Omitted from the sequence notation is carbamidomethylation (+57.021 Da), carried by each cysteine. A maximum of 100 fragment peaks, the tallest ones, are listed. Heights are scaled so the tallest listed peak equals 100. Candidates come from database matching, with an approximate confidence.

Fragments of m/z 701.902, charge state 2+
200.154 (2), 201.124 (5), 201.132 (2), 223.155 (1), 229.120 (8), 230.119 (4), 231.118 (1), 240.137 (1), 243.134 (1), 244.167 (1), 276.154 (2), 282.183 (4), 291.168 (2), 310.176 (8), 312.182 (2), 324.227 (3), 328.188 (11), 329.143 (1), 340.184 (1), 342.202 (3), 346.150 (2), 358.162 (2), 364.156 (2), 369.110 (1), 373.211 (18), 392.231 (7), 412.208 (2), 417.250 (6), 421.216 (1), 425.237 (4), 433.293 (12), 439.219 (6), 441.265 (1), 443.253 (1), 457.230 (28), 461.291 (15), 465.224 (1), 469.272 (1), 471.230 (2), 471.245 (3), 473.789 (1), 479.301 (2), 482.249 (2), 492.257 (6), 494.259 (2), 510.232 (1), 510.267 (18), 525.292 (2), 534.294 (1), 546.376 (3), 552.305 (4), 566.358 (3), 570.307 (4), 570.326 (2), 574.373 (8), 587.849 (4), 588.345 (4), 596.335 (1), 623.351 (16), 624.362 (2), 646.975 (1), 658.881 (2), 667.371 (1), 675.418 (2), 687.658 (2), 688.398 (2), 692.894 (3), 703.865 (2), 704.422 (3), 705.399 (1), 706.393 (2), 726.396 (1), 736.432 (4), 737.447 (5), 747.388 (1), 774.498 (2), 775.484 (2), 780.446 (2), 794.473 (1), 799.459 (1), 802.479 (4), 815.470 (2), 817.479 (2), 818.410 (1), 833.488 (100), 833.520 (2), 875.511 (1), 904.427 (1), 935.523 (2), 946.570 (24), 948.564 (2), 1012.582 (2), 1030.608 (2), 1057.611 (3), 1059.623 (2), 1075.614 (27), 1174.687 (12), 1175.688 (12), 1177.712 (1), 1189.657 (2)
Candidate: EVVELPLLHPEK [near certain, 99%]
PTMs: none
Explained intensity: 72%
Backbone bonds with an ion: 9 of 11
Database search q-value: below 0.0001
Order not fixed by the main ion series: E1-V2, E11-K12
Matched peaks: y2 +EK = 276.15, y3 +P = 373.21, y4 +H = 510.27, y5 +L = 623.35, y6 +L = 736.43, y7 +P = 833.49, y7²⁺ = 417.25, y8 +L = 946.57, y8²⁺ = 473.79, y9 +E = 1075.61, y10 +V = 1174.69, y10²⁺ = 587.85, b2 +EV = 229.12, b3 +V = 328.19, b4 +E = 457.23, b5 +L = 570.31, b6 +P = 667.37, b7 +L = 780.45, b9 +LH = 1030.61, y4-H2O = 492.26, y7-H2O = 815.47, y9-H2O = 1057.61, b3-H2O = 310.18, b4-H2O = 439.22, b5-H2O = 552.31, b8-H2O = 875.51, b9-H2O = 1012.58, a2 = 201.12, precursor-H2O²⁺ = 692.89, int(EL) = 243.13, int(LPL) = 324.23, int(VEL) = 342.20, int(PLLH) = 461.29, y10²⁺ M+1 = 588.35, y10 M+1 = 1175.69

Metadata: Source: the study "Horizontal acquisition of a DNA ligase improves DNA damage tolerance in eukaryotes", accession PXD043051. Organism of origin: Adineta vaga. Conditions of this sample: material: whole animal soluble protein extract. The proteins underwent trypsin digestion. Mass spectrometer used: timsTOF Pro.